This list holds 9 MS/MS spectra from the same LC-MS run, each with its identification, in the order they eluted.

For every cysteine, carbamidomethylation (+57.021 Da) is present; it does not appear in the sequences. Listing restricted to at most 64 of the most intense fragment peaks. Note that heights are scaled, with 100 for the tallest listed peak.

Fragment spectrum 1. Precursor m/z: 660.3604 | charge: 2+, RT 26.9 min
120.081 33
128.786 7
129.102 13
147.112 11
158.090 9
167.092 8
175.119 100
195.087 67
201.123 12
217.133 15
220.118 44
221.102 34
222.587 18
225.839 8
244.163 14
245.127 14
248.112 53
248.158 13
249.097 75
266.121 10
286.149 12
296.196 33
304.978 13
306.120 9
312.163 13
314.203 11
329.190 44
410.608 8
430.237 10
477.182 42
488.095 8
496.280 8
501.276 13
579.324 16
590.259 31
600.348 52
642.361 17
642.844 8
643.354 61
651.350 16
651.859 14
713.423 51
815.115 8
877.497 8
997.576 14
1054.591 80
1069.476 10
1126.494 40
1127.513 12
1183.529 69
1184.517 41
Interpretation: QHGGNIIVATPGR (confidence 99%)
Formula: C56H94N20O17
Matched intensity: 53%
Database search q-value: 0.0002
Protein match: ATP-dependent RNA helicase DDX55 (Ddx55, Q6ZPL9)
Species: Mus musculus
Peak assignments: y1-17 158.090; HG-28 internal 167.092; y1 175.119; HG internal 195.087; b2-18 248.112; b2-17 249.097; b2 266.121; b3-17 306.120; y3-17 312.163; y3 329.190; y4 430.237; b5-17 477.182; y5 501.276; b6-17 590.259; y6 600.348; p-18^2 651.350; p-17^2 651.859; y7 713.423; y10 997.576; y11 1054.591

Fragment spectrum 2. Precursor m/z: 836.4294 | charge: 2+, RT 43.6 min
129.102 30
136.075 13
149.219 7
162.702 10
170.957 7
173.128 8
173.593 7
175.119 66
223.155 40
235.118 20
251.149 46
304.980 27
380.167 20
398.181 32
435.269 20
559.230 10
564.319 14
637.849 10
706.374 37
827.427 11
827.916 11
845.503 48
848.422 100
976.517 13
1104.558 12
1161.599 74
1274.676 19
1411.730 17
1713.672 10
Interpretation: YPHLGQKPGGSDFLR (confidence 99%)
Formula: C76H114N22O21
Matched intensity: 74%
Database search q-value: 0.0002
Protein match: cAMP-regulated phosphoprotein 19 (Arpp19, P56212)
Species: Mus musculus
Peak assignments: immonium Y 136.075; y1 175.119; HL-28 internal 223.155; PH internal 235.118; HL internal 251.149; b3-18 380.167; b3 398.181; y3 435.269; y12^2 637.849; y13^2 706.374; p-18^2 827.427; p-17^2 827.916; y8 848.422; y9 976.517; y11 1161.599; y12 1274.676; y13 1411.730

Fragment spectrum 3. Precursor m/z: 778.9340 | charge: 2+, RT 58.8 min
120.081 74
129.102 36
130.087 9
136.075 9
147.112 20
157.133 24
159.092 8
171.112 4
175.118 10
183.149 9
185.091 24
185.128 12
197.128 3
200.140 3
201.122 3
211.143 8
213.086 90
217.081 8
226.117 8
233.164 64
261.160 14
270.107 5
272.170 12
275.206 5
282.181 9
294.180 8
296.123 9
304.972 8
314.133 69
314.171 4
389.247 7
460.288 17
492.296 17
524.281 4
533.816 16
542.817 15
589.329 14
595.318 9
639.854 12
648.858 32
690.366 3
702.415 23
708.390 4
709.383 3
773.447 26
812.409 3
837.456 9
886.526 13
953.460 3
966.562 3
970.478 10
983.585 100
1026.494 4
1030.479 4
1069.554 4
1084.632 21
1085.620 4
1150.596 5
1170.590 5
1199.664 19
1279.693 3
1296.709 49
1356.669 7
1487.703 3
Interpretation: LFPDTPLALEANKK (confidence 99%)
Formula: C72H117N17O21
Matched intensity: 82%
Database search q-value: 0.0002
Protein match: Interleukin enhancer-binding factor 3 (Ilf3, Q9Z1X4)
Species: Mus musculus
Peak assignments: immonium F 120.081; y1-18 129.102; y1-17 130.087; y1 147.112; PL-28 internal 183.149; PD-28 internal 185.091; PL internal 211.143; PD internal 213.086; DT internal 217.081; a2 233.164; b2 261.160; y2 275.206; PLA internal 282.181; PDT-18 internal 296.123; PDT internal 314.133; y3 389.247; y4 460.288; y9^2 492.296; y10-18^2 533.816; y10^2 542.817; y5 589.329; y12-18^2 639.854; y12^2 648.858; y6 702.415; y7 773.447; b8-18 837.456; y8 886.526; y9-17 966.562; y9 983.585; y10 1084.632; b11-18 1150.596; y11 1199.664; y12-17 1279.693; y12 1296.709
Further peaks fit a co-eluting peptide: AIEEGVNHMWTVSAFQQHPR/3 at m/z 779.71, with y1 175.118; b2 185.128; y2 272.170; b3 314.171; y6 812.409; y8 970.478; y9 1069.554; y10 1170.590; y11 1356.669

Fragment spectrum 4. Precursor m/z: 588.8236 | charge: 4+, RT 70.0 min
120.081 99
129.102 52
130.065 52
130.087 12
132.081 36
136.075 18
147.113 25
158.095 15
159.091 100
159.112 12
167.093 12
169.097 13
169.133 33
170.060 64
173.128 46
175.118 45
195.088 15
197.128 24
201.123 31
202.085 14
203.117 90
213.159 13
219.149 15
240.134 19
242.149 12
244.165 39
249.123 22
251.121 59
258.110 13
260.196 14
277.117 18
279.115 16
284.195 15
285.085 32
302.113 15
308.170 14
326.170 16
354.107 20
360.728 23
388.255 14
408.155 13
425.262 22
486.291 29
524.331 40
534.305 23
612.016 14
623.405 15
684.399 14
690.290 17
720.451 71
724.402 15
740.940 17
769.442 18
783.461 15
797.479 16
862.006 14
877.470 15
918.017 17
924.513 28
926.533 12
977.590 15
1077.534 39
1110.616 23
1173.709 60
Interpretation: WDSIQELLGHPVEKPVVLHR (confidence 99%)
Formula: C108H170N30O29
Matched intensity: 30%
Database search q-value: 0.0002
Protein match: Phagosome assembly factor 1 (Phaf1, Q922R1)
Species: Mus musculus
Peak assignments: y1-17 158.095; immonium W 159.091; y1 175.118; LLG internal 284.195; b2 302.113; LGH internal 308.170; PVE internal 326.170; y6^2 360.728; y3 425.262; y4 524.331; y5 623.405; y12^2 684.399; y6 720.451; y13^2 740.940; y14^2 797.479; y15^2 862.006; y8 977.590; y10 1173.709

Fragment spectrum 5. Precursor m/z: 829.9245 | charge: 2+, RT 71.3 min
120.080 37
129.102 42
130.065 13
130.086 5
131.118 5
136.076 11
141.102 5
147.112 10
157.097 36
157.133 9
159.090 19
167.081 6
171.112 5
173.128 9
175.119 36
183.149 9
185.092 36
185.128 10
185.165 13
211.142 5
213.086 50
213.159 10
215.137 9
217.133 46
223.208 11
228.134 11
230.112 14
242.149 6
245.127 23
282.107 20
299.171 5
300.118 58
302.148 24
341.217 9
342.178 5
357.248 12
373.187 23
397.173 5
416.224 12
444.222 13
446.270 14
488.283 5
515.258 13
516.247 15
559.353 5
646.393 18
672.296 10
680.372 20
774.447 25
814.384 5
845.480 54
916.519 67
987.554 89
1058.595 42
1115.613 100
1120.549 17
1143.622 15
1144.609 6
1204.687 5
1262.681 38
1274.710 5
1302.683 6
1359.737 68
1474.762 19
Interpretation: SPDPFGAAAAQSLSLAR (confidence 99%)
Formula: C72H115N21O24
Matched intensity: 76%
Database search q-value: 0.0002
Protein match: TSC22 domain family protein 4 (Tsc22d4, Q9EQN3)
Species: Mus musculus
Peak assignments: immonium F 120.080; a2 157.097; LA-28 internal 157.133; b2-18 167.081; y1 175.119; b2 185.092; LA internal 185.128; PD internal 213.086; PF-28 internal 217.133; PF internal 245.127; b3-18 282.107; b3 300.118; PFG internal 302.148; AAAQ internal 342.178; PFGA internal 373.187; b4 397.173; PFGAA internal 444.222; y4 446.270; PFGAAA internal 515.258; y5 559.353; y6 646.393; b7 672.296; y14^2 680.372; y7 774.447; y8 845.480; y9 916.519; y10 987.554; y11 1058.595; y12 1115.613; y13 1262.681; y14 1359.737; y15 1474.762

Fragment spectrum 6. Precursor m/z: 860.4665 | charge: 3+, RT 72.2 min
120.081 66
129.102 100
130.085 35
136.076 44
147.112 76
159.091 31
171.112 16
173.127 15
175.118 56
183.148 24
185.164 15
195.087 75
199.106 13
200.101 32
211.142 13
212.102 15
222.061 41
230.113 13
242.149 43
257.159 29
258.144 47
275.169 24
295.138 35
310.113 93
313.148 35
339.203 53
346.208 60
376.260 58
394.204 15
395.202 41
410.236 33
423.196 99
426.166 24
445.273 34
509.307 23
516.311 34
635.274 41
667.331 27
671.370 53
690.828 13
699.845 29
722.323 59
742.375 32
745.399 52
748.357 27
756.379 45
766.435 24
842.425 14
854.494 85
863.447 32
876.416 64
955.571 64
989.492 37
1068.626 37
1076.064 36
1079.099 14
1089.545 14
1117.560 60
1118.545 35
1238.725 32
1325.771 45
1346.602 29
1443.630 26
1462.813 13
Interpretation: HGDLPDIQIQHSGLITPLQAVAQK (confidence 99%)
Formula: C114H187N33O35
Matched intensity: 63%
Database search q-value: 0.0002
Protein match: DNA-dependent protein kinase catalytic subunit (Prkdc, P97313)
Species: Mus musculus
Peak assignments: y1-18 129.102; y1-17 130.085; y1 147.112; GL internal 171.112; LP-28 internal 183.148; b2 195.087; TP internal 199.106; QA internal 200.101; LP internal 211.142; b4^2 212.102; IQ internal 242.149; y2-18 257.159; y2-17 258.144; y2 275.169; b3 310.113; PLQ internal 339.203; y3 346.208; a4 395.202; PLQA internal 410.236; b4 423.196; y4 445.273; PLQAV internal 509.307; y5 516.311; b6 635.274; b13-18^2 690.828; b13^2 699.845; b7 748.357; b14^2 756.379; y8 854.494; b16^2 863.447; b8 876.416; b9 989.492; y10 1068.626; y20^2 1079.099; b10 1117.560; y12 1238.725; y13 1325.771; y14 1462.813

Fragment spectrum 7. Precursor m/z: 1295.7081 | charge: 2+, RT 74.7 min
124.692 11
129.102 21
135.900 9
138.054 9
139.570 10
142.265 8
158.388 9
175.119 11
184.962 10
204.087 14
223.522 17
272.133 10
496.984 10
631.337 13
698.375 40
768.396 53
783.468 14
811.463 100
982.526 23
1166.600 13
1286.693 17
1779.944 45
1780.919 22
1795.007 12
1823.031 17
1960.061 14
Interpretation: RDEALILPINSSLSVTLHQDQLK (confidence 90%)
Formula: C113H192N32O37
Matched intensity: 69%
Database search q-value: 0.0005
Protein match: Diphosphomevalonate decarboxylase (Mvd, Q99JF5)
Species: Mus musculus
Peak assignments: y1-18 129.102; b2 272.133; y5 631.337; b6 698.375; y6 768.396; a7 783.468; b7 811.463; y8 982.526; p-18^2 1286.693; y16 1779.944; b17 1823.031; b18 1960.061

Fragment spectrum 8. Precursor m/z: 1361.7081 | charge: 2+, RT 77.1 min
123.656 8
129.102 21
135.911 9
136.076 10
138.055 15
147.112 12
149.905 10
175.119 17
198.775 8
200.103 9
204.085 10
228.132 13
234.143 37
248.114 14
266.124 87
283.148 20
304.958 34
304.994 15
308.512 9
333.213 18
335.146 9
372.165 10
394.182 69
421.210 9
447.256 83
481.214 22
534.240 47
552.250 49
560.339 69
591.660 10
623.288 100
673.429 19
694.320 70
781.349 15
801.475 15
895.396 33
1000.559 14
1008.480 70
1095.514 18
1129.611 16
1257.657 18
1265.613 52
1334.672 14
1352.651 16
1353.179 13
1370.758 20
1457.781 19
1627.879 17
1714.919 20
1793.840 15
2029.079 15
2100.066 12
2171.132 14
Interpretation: AGHQSAAASNLSGLSLQEAQQILNVSK (confidence 99%)
Formula: C114H192N36O41
Matched intensity: 83%
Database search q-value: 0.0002
Peak assignments: y1-18 129.102; y1 147.112; AQ internal 200.103; NL internal 228.132; y2 234.143; b3-18 248.114; b3 266.124; y3 333.213; b4 394.182; y4 447.256; b5 481.214; b6-18 534.240; b6 552.250; y5 560.339; b7 623.288; y6 673.429; b8 694.320; b9 781.349; y7 801.475; b10 895.396; y9 1000.559; b11 1008.480; b12 1095.514; y10 1129.611; y11 1257.657; b14 1265.613; b15 1352.651; p-17^2 1353.179; y12 1370.758; y13 1457.781; y15 1627.879; y16 1714.919; b19 1793.840; y19 2029.079; y21 2171.132

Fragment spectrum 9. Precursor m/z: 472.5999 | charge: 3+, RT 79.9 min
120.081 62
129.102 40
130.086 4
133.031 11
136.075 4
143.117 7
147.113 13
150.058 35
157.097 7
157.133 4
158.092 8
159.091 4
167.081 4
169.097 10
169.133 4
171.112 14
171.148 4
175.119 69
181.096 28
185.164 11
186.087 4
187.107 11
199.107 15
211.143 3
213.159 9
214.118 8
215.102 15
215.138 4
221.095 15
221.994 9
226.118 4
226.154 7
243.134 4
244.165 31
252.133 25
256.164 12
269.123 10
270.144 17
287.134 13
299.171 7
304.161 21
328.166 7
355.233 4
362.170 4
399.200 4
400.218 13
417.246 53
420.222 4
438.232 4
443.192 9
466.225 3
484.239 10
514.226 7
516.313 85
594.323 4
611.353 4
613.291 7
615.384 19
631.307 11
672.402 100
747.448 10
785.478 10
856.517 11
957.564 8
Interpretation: VDFPTAIGVVLER (confidence 99%)
Formula: C65H106N16O19
Matched intensity: 72%
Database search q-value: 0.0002
Protein match: Actin-like protein 6A (Actl6a, Q9Z2N8)
Species: Mus musculus
Peak assignments: immonium F 120.081; GV-28 internal 129.102; IG-28 internal 143.117; GV internal 157.097; y1-17 158.092; IG internal 171.112; y1 175.119; PT-18 internal 181.096; VL-28 internal 185.164; a2 187.107; PT internal 199.107; VL internal 213.159; b2 215.102; LE-28 internal 215.138; LE internal 243.134; PTA-18 internal 252.133; GVV internal 256.164; PTA internal 270.144; y2-17 287.134; y2 304.161; b3 362.170; y3-17 400.218; y3 417.246; y4 516.313; b6-18 613.291; y5 615.384; b6 631.307; y6 672.402; y8 856.517; y9 957.564

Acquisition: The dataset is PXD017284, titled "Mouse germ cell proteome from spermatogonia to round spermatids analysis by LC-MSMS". Sample source (organism): Mus musculus. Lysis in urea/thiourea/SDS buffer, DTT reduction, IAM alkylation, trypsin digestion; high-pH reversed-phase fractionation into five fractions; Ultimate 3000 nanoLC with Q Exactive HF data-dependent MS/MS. Recorded for this sample: material: male germ cells; fraction: fraction 4. Digestion was done with trypsin. Peptides were fragmented with HCD and the spectra were recorded on Q Exactive HF.